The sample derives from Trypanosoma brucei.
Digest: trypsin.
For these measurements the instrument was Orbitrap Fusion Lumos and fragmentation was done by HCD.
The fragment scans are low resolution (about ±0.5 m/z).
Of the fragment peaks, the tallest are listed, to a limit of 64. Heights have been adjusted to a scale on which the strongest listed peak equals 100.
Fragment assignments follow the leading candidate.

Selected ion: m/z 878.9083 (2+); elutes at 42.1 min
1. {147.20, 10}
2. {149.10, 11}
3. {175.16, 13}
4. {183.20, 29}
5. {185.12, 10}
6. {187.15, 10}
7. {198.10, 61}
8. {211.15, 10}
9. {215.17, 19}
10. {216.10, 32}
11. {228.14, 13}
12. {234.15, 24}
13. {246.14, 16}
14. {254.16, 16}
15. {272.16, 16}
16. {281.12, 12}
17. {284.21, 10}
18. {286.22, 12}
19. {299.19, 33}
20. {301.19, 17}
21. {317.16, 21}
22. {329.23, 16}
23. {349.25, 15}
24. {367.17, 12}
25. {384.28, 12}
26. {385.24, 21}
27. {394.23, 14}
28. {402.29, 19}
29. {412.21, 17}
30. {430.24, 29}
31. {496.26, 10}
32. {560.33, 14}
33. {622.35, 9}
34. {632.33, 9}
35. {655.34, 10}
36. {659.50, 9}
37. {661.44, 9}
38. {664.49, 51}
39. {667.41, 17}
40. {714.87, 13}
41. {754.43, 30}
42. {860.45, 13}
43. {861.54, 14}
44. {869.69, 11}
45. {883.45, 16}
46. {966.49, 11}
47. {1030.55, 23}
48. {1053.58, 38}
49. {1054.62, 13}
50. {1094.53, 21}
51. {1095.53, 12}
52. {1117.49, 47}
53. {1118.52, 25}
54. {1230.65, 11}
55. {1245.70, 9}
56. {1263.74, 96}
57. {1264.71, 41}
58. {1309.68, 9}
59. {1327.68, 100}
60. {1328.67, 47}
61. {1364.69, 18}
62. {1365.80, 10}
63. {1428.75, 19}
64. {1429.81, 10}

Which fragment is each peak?
- 147.20: y1 +K
- 234.15: y2 +S
- 349.25: y3 +D
- 496.26: y4 +F
- 667.41: y6 +GN
- 754.43: y7 +S
- 883.45: y8 +E
- 1030.55: y9 +M[Oxidation]
- 1117.49: y10 +S
- 1230.65: y11 +I
- 1327.68: y12 +P
- 664.49: y12++
- 1428.75: y13 +T
- 714.87: y13++
- 216.10: b3 +GSA
- 329.23: b4 +L
- 430.24: b5 +T
- 1309.68: y12-H2O
- 198.10: b3-H2O
- 412.21: b5-H2O
- 622.35: b7-H2O
- 301.19: a4
- 402.29: a5
- 1118.52: y10 13C
- 1328.67: y12 13C
- 1429.81: y13 13C

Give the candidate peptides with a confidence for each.
GSALTPISM[Oxidation]ESGNFDSK (prob. 0.99)

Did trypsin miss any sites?
None.

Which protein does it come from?
Phosphotransferase (Tb10.70.5800, Q38C41), residues 260 to 276.

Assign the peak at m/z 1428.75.
It is y13 at m/z 1428.75: the last 13 residues (TPISMESGNFDSK), charge 1+.

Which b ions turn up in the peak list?
b3, b4 and b5.